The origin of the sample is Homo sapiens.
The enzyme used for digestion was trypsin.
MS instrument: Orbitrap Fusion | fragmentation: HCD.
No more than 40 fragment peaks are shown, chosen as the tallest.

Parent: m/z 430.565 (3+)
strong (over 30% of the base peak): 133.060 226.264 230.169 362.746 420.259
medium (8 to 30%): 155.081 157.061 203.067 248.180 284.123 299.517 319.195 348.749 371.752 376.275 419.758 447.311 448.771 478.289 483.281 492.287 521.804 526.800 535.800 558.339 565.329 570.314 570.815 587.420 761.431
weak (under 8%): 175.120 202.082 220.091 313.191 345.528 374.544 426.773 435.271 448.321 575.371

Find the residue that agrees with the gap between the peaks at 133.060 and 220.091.
That is a gap of 87.031, so it matches serine (S) (residue mass 87.032).

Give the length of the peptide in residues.
Length: 8 residues.

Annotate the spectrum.
133.060 y1 | 220.091 y2 | 587.420 b1 | 362.746 b2^2 | 420.259 b3^2 | 448.771 b4^2 | 492.287 b5^2 | 535.800 b6^2 | 202.082 y2-18 | 203.067 y2-17 | 483.281 b5-18^2 | 526.800 b6-18^2 | 570.314 b7-18^2 | 230.169 tag ion | 570.815 b7-18^2 iso1

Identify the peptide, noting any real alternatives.
1. (tmt)-K(tmt)HN(deam)GSSSN - 99%

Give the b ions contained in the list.
b1, b2, b3, b4, b5 and b6.

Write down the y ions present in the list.
y1 and y2.

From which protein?
Cytochrome c oxidase assembly protein COX20, mitochondrial (COX20, Q5RI15), residues 111 to 118.